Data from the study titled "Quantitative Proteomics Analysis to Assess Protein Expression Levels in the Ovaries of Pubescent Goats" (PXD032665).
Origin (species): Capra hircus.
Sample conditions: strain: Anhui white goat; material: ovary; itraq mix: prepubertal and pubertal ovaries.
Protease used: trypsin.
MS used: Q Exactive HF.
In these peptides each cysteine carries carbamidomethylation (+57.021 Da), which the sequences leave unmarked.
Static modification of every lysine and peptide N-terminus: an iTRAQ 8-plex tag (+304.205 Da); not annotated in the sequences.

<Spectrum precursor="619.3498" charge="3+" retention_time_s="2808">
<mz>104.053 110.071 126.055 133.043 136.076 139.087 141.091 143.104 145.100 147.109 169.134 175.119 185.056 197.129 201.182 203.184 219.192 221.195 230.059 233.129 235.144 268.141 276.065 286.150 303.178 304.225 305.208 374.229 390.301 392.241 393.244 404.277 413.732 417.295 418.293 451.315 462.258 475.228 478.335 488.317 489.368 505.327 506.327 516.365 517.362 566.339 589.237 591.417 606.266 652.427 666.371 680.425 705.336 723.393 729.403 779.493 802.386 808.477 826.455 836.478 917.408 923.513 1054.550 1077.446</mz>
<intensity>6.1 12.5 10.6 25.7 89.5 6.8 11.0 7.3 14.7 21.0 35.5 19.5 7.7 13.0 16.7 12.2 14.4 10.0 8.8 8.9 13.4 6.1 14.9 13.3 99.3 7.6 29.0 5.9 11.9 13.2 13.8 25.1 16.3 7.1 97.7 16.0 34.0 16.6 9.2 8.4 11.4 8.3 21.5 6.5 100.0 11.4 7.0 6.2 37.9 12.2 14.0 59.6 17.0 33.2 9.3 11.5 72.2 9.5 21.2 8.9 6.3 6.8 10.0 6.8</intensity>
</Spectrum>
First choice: VFDGIPPPYDK
Conf.: near certain
PTMs: only the fixed ones
Calculated monoisotopic mass: 1855.0341 Da
Precursor error: -3.5 ppm
Intensity explained: 25%
Observed mass: 1855.028 Da
Order not fixed by the main ion series: F2-D3
Peak labels:
immonium Y: 136.076
tag ion: 305.208
b1+: 404.277
y4++: 413.732
y1+: 451.315
y5++: 462.258
y2+: 566.339
b3+: 666.371
b4+: 723.393
y3+: 729.403
a5+: 808.477
y4+: 826.455
b5+: 836.478
y5+: 923.513
Probable co-eluting peptide: LVYVCDPVMGDQR (3+, m/z 619.31): y1+ 175.119, y2+ 303.178, b2+ 517.362, y5+ 606.266, b3+ 680.425, b4+ 779.493, y7+ 802.386, y8+ 917.408, b6+ 1054.550